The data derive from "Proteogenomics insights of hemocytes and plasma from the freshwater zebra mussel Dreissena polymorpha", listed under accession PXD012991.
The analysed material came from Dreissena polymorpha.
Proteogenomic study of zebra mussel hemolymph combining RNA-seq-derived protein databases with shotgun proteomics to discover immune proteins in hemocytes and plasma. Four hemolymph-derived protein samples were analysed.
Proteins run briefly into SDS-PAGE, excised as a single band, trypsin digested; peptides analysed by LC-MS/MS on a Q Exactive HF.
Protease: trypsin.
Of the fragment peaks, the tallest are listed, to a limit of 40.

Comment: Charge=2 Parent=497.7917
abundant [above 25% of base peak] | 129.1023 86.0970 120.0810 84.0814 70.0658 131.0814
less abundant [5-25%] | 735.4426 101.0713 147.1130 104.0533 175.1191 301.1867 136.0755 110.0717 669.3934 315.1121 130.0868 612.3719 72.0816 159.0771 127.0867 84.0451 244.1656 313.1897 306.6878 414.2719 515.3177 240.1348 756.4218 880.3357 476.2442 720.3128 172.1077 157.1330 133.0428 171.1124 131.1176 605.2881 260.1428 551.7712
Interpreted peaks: y1 +K at 147.1130, y6 at 735.4426, b2 +MK at 260.1428, y1-H2O at 129.1023, y1-NH3 at 130.0868, int(ALQ) at 313.1897, immonium Q-NH3 at 84.0451, immonium K-NH3 at 84.0814, immonium L/I at 86.0970, immonium Q at 101.0713, immonium M at 104.0533, immonium Y at 136.0755
Putative peptide: MKALQYIK
How sure: fairly high
Runners-up: n/a
Modified residues: none
Chemical formula: C46H79N11O11S
Monoisotopic mass: 993.5681 Da
Error: +0.7 ppm
Intensity explained: 49%
Cleavages seen: 2 of 7
Order not fixed by the main ion series: M1-K2, A3-I7